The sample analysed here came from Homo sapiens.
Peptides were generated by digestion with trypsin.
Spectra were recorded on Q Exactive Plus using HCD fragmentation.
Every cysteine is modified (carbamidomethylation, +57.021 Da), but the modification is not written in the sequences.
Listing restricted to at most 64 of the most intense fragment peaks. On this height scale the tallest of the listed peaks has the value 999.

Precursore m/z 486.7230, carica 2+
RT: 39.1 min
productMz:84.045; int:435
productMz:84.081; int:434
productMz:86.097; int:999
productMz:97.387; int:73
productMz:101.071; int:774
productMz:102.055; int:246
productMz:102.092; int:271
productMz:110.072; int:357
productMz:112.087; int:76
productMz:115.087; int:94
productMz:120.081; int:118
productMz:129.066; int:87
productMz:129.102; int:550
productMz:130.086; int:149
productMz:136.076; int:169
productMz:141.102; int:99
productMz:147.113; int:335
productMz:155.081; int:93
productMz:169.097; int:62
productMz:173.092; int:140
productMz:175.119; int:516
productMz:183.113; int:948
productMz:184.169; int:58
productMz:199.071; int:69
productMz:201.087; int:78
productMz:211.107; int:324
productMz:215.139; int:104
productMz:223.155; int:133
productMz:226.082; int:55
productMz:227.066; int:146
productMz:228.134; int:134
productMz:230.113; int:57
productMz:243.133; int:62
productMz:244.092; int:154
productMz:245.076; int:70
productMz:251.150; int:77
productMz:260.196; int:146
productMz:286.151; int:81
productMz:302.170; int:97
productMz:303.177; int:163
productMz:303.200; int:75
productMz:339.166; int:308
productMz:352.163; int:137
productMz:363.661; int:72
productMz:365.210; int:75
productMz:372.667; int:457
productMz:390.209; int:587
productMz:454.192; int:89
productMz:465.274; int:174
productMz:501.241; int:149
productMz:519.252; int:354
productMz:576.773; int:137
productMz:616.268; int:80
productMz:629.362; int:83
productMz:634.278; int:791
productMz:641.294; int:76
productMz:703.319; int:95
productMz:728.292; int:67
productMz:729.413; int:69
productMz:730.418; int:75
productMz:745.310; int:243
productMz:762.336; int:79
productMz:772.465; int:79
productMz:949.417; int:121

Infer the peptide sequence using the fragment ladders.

Taking the precursor at m/z 486.7230 with its charge of 2+, we get a neutral mass of 971.431 Da.

y ladder (C-terminus first), start = water + proton (19.018):
y1 175.119: +156.101 = R
y2 303.177: +128.058 = Q
y3 390.209: +87.032 = S
y4 519.252: +129.043 = E
y5 634.278: +115.026 = D
y6 762.336: +128.058 = Q
MH+ minus the last y ion: 210.10 = an unread stretch

Series: b; read from: N-terminus; start: a proton (1.007):
b 211.107: +210.100 = an unread stretch
b 339.166: +128.059 = Q
b 454.192: +115.026 = D

Together the steps give [gap 210.100]QDESQR, with each open stretch written as its mass.

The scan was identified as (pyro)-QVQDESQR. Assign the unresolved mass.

210.100: (pyro)-QV, 210.100 by calculation
Total: 971.431 Da calculated, 971.431 Da from the precursor.

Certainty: almost certain, 99%
Marked peaks:
175.12,y1 +R
303.18,y2 +Q
390.21,y3 +S
519.25,y4 +E
634.28,y5 +D
762.34,y6 +Q
211.11,b2 +(pyro)-QV
339.17,b3 +Q
454.19,b4 +D
286.15,y2-NH3
501.24,y4-H2O
616.27,y5-H2O
745.31,y6-NH3
372.67,y6-H2O++
84.05,a1
183.11,a2
227.07,internal DE-H2O
228.13,internal VQ
244.09,internal QD
245.08,internal DE
101.07,immonium Q
102.06,immonium E
112.09,immonium R-NH3